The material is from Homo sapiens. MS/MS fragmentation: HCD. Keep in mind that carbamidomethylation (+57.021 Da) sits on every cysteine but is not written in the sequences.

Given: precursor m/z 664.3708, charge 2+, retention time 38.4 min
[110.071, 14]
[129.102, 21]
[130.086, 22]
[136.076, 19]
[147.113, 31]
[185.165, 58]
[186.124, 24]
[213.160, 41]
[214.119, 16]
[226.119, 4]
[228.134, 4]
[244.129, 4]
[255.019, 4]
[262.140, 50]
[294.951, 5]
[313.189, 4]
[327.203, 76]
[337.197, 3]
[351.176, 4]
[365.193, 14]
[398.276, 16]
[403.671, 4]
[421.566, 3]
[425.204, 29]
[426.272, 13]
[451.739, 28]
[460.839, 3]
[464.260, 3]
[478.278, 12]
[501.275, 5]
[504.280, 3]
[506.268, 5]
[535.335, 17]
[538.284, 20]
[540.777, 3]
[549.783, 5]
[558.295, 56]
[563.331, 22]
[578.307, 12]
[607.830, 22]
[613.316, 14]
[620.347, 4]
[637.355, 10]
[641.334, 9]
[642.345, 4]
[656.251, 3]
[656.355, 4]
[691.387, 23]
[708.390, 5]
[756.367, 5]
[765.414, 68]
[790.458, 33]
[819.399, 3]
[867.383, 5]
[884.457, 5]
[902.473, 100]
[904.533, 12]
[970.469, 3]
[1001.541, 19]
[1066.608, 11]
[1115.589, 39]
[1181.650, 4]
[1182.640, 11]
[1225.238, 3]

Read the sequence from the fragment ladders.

With a charge of 2+, the precursor at m/z 664.3708 amounts to 1326.727 Da as a neutral molecule.

The y ions, taken from the C-terminus, build up from water plus a proton (19.018):
y1 147.113: +128.095 = K
y2 262.140: +115.027 = D
y3 425.204: +163.064 = Y
y4 538.284: +113.080 = L/I
y5 637.355: +99.071 = V
y6 708.390: +71.035 = A
y7 765.414: +57.024 = G
y8 902.473: +137.059 = H
y9 1001.541: +99.068 = V
y10 1115.589: +114.048 = N
Spacing between the final y ion and MH+: 212.15 = a gap that fits L/I + V (order open)

Reading the b ions from the N-terminus, with a proton (1.007) as the start:
b2 213.160: +212.153 = a gap that fits L/I + V (order open)
b3 327.203: +114.043 = N
b4 426.272: +99.069 = V
b5 563.331: +137.059 = H
b6 620.347: +57.016 = G
b7 691.387: +71.040 = A
b8 790.458: +99.071 = V
b10 1066.608: +276.150 = a gap that fits L/I + Y (order open)
Gap between the last b ion and the whole peptide (MH+, less water): 243.12 = a gap that fits D + K, or G + W, or R + S (order open)

From these steps alone: (212.153 Da)NVHGAVLYDK. L stands for leucine or isoleucine, which have the same mass.

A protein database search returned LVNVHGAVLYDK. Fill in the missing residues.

212.153: LV, 212.152 by calculation
Calculated mass 1326.730 Da; observed 1326.727 Da.

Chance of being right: 99%
Annotated peaks: 147.113 (y1) | 262.140 (y2) | 425.204 (y3) | 538.284 (y4) | 637.355 (y5) | 708.390 (y6) | 765.414 (y7) | 902.473 (y8) | 451.739 (y8 2+) | 1001.541 (y9) | 501.275 (y9 2+) | 1115.589 (y10) | 558.295 (y10 2+) | 607.830 (y11 2+) | 213.160 (b2) | 327.203 (b3) | 426.272 (b4) | 563.331 (b5) | 620.347 (b6) | 691.387 (b7) | 790.458 (b8) | 1066.608 (b10) | 129.102 (y1-H2O) | 130.086 (y1-NH3) | 244.129 (y2-H2O) | 884.457 (y8-H2O) | 549.783 (y10-NH3 2+) | 185.165 (a2) | 398.276 (a4) | 535.335 (a5) | 186.124 (internal-VN-CO) | 214.119 (internal-VN) | 228.134 (internal-GAV) | 313.189 (internal-VNV) | 351.176 (internal-NVH) | 365.193 (internal-VHGA) | 110.071 (imm. H) | 136.076 (imm. Y)